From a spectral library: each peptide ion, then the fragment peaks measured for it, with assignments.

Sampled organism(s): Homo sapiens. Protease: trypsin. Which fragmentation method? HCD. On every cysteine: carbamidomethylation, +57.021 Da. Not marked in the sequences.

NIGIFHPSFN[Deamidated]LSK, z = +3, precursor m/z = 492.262
110.072 46 Imm-H; 116.053 14; 120.081 22 Imm-F
129.102 15 y(1)-H2O; 130.086 11 y(1)-NH3; 141.102 16
143.118 9; 147.113 14 y(1); 155.118 28
183.113 23; 200.139 100 a(2); 216.134 6 y(2)-H2O
228.134 11 b(2); 234.145 19 y(2); 257.139 16 internal-FH-CO
268.107 9; 285.134 25 internal-FH; 347.228 17 y(3)
350.133 6 internal-SFN[Deamidated]; 397.208 14 y(7)++; 427.245 20
447.187 21 internal-PSFN[Deamidated]; 455.239 16 internal-GIFH; 457.576 11
465.738 10 y(8)++; 512.747 6; 539.274 6 y(9)++
550.315 6; 560.271 6 internal-PSFN[Deamidated]L; 578.309 7
609.324 8 y(5); 624.325 28 y(11)++; 696.354 15 y(6)
775.396 6 y(7)-H2O; 784.396 5; 792.426 8
793.409 84 y(7); 901.424 10; 930.466 8 y(8)
1014.507 7
Certainty: 99%

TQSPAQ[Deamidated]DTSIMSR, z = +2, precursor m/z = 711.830
119.082 22; 141.102 5 internal-PA-CO; 157.097 3 internal-SP-CO
169.098 3 internal-PA; 175.118 4 y(1); 185.093 6 internal-SP
195.076 16; 202.119 3 a(2); 212.102 4 b(2)-H2O
213.087 8 b(2)-NH3; 230.114 83 b(2); 238.118 11 internal-SPA-H2O
256.129 5 internal-SPA; 262.151 6 y(2); 298.140 2 internal-PAQ[Deamidated]
299.137 5 b(3)-H2O; 300.119 5 b(3)-NH3; 317.146 34 b(3)
385.169 2 internal-SPAQ[Deamidated]; 393.190 12 y(3); 413.167 5 internal-PAQ[Deamidated]D
544.761 2 y(10)-H2O++; 545.255 2; 553.269 5
553.762 33 y(10)++; 588.274 13 y(11)-H2O++; 593.306 8 y(5)
596.786 2; 597.276 25 y(11)++; 652.306 2 y(12)-H2O++
694.357 25 y(6); 702.822 4 p-H2O++; 809.379 31 y(7)
920.407 3 y(8)-H2O; 938.425 31 y(8); 1009.463 22 y(9)
1105.531 5; 1106.515 100 y(10); 1175.543 6 y(11)-H2O
1193.546 82 y(11)
Certainty: 99%